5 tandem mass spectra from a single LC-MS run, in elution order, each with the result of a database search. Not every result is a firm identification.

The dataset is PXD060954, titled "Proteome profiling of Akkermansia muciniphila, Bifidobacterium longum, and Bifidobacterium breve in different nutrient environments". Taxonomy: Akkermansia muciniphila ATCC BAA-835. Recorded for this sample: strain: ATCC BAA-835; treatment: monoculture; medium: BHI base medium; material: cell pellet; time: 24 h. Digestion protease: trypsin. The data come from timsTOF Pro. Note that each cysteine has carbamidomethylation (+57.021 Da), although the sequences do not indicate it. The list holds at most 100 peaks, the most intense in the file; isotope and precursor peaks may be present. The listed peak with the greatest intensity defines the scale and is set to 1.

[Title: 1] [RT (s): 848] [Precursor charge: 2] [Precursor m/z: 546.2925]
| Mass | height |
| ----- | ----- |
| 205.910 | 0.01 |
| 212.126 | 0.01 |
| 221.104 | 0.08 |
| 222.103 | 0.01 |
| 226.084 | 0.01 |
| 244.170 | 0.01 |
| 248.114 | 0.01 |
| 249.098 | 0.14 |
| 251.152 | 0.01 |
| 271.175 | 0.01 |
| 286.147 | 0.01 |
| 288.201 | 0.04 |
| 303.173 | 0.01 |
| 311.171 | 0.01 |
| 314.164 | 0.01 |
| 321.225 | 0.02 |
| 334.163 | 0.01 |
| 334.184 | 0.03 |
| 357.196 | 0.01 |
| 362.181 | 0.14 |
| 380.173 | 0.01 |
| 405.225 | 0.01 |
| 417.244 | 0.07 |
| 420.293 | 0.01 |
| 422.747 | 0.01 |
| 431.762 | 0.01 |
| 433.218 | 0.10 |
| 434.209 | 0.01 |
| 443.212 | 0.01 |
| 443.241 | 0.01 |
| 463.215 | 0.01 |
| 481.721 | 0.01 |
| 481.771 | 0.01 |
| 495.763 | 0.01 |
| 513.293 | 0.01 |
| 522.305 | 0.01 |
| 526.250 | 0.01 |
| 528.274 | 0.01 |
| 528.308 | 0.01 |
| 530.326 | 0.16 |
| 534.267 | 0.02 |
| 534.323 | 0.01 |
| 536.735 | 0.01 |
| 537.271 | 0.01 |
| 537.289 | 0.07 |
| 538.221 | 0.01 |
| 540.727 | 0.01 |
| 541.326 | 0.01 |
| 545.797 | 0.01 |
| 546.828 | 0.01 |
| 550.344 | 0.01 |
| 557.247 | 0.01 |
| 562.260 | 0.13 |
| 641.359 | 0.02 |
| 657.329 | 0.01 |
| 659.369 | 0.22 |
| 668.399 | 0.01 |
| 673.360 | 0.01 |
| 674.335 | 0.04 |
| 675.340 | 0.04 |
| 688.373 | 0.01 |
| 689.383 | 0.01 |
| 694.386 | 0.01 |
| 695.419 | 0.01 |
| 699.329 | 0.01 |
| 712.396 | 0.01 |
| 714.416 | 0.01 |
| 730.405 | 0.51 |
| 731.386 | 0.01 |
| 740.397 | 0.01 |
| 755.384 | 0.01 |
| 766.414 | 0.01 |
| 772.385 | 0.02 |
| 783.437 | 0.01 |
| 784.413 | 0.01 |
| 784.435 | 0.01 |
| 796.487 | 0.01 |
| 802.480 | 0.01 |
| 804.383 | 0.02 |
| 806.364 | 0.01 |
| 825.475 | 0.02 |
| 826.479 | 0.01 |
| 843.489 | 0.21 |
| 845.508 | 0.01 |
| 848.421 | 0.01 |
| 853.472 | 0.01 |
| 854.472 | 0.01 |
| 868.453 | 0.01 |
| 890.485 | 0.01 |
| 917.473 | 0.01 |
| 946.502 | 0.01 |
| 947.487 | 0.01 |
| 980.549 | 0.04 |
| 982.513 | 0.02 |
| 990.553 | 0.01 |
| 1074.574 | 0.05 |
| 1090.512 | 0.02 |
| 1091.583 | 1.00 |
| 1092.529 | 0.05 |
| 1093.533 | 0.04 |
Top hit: no reliable match

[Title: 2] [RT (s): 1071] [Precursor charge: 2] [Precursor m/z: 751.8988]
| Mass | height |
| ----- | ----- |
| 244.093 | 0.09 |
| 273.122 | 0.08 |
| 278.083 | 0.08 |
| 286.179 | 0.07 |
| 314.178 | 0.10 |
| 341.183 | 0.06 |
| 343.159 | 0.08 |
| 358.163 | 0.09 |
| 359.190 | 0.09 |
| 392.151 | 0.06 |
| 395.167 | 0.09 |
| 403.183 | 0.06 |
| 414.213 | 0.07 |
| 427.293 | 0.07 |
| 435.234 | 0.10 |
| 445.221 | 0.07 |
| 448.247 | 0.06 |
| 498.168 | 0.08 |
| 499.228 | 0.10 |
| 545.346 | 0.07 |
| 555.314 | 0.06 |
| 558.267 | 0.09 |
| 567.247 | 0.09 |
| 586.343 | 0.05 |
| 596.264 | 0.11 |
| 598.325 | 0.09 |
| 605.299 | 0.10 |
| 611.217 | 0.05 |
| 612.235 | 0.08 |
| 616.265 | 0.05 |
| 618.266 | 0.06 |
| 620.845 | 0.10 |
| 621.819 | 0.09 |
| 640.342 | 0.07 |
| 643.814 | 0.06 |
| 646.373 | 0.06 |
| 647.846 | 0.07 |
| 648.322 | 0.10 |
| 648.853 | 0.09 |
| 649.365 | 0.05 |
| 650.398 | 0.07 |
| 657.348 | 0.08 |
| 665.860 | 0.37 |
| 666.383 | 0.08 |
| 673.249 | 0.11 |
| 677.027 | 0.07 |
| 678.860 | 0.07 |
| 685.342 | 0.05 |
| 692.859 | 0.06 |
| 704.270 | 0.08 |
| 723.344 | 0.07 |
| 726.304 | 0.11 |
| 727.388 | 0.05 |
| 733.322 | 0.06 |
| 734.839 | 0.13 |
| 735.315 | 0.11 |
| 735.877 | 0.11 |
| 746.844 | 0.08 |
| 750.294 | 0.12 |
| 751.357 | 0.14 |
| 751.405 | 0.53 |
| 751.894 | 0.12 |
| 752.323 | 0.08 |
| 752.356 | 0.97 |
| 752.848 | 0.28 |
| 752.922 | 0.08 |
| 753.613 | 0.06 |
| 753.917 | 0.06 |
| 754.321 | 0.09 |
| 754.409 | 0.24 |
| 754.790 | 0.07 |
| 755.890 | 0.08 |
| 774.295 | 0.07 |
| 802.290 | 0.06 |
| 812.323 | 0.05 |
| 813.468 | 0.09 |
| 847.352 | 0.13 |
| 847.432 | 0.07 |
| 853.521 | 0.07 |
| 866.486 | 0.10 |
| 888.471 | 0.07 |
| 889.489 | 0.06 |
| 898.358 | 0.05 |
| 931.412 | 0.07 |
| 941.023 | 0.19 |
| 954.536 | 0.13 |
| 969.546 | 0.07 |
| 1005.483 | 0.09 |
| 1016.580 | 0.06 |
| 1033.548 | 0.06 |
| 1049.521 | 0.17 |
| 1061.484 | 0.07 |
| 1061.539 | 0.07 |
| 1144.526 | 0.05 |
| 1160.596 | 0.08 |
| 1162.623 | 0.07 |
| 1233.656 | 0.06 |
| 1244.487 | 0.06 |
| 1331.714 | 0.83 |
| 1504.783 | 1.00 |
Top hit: no peptide assigned

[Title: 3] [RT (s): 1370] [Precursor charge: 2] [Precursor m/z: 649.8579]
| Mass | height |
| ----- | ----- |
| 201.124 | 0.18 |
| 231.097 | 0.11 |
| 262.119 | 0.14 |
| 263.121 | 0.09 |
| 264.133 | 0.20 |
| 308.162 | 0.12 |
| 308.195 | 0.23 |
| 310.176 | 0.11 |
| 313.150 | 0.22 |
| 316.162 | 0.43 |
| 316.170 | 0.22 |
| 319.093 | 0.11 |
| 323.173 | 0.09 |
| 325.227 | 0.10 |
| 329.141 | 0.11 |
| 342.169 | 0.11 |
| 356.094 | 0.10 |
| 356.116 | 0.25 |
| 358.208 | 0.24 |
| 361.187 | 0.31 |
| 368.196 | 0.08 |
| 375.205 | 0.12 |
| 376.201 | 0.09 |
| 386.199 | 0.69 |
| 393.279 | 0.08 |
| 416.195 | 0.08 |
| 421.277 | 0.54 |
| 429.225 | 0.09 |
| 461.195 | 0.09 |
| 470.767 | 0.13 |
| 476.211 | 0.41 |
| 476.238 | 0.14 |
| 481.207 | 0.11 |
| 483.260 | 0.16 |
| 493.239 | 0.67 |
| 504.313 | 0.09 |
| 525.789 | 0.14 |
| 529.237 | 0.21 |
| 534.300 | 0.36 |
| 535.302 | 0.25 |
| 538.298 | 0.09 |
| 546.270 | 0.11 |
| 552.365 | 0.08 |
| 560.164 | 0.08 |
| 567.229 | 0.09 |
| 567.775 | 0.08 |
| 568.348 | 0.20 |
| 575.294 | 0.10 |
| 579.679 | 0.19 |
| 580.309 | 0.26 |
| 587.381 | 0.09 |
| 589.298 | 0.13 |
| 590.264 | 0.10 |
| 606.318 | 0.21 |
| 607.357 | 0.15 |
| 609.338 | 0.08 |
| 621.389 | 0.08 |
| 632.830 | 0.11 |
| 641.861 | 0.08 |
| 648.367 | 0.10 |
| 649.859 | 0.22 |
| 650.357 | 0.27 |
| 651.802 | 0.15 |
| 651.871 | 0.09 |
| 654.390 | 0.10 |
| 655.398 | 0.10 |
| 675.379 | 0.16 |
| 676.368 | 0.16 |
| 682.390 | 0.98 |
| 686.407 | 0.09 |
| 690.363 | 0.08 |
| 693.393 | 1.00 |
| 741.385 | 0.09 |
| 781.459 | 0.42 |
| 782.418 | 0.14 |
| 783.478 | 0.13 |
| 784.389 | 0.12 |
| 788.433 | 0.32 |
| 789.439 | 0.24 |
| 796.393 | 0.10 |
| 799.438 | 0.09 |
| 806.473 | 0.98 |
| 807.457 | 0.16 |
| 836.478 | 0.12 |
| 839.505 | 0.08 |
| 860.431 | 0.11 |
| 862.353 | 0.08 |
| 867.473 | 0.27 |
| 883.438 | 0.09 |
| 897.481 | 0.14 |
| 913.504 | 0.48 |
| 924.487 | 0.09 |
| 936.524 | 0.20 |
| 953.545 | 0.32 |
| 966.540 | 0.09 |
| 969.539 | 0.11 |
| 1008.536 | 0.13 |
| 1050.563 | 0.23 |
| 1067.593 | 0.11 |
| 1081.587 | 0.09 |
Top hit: unknown

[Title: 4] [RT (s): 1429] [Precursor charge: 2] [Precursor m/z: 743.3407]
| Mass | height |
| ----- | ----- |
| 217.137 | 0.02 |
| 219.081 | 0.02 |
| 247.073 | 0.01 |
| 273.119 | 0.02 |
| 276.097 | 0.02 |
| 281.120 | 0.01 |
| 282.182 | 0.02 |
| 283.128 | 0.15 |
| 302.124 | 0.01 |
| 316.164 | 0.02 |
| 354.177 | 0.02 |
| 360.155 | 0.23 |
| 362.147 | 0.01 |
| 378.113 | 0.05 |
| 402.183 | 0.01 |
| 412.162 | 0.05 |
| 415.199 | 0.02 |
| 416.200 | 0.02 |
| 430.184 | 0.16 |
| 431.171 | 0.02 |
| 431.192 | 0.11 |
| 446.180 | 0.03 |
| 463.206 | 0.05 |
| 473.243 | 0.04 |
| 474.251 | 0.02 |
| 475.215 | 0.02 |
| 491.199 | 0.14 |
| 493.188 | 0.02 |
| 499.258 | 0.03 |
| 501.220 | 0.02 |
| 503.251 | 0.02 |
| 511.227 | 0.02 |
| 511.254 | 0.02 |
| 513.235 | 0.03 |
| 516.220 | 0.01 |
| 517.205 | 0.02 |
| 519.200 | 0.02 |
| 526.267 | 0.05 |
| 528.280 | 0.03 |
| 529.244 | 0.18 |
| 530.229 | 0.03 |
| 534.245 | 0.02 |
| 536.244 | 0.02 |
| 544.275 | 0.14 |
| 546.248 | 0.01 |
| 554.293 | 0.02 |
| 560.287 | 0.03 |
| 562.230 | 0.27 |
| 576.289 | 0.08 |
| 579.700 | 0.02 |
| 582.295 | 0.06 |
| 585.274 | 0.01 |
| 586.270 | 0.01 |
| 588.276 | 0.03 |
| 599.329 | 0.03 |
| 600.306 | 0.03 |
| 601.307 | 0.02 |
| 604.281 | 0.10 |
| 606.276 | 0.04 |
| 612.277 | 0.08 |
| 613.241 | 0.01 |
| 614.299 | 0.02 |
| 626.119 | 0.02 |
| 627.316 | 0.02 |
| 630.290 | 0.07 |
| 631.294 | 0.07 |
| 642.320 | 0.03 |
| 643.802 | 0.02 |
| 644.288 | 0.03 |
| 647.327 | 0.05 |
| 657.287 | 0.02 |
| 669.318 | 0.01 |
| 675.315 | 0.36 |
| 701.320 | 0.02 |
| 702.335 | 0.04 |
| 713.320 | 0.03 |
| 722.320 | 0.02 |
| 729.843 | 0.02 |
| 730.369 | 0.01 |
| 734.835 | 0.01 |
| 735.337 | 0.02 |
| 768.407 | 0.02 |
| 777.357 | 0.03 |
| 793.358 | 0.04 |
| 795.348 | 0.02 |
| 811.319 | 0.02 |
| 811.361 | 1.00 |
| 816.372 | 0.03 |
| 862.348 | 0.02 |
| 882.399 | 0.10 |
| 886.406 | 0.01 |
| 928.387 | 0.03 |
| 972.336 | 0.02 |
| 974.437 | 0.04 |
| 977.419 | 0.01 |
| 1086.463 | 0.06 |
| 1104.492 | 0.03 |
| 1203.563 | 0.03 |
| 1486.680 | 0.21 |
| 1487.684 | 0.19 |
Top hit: no reliable match

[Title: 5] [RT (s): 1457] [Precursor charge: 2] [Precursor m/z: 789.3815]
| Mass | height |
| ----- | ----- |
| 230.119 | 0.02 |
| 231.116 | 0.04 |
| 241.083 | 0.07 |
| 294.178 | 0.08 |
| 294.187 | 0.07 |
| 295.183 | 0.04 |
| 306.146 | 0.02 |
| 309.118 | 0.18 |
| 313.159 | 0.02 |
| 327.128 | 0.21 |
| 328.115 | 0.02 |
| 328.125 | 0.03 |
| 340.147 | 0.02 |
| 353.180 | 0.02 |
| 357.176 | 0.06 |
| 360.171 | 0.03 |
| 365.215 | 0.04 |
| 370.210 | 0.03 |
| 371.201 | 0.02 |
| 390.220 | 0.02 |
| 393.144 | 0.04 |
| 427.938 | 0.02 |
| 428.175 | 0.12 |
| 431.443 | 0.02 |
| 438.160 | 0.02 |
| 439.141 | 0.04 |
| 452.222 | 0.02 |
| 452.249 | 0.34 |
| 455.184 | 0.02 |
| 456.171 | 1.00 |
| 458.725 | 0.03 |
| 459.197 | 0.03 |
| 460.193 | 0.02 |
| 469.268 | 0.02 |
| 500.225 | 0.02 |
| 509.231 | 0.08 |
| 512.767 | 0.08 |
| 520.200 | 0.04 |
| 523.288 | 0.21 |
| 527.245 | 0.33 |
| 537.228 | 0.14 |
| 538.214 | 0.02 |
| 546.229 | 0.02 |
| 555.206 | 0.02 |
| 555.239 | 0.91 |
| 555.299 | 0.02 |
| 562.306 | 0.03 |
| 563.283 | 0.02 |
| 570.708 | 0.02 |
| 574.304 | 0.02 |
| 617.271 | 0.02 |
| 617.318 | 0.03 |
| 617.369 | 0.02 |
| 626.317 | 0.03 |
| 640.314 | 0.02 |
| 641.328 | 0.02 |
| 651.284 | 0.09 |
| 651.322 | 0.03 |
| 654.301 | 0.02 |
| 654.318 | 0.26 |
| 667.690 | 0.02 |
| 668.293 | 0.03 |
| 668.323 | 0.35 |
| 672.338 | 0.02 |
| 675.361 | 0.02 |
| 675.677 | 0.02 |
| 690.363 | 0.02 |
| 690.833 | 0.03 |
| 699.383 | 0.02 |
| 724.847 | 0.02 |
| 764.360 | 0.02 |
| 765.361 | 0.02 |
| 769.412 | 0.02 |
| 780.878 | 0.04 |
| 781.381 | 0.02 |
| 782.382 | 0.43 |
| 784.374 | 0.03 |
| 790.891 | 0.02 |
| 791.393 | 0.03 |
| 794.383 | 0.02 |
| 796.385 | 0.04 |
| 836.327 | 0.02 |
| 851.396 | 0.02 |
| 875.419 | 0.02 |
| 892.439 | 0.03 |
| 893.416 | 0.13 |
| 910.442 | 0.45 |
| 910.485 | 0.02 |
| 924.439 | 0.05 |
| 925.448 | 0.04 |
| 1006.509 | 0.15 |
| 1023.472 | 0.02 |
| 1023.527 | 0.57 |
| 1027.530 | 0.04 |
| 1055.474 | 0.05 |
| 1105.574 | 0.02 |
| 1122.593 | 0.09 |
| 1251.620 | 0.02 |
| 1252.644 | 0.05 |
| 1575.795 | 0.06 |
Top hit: none found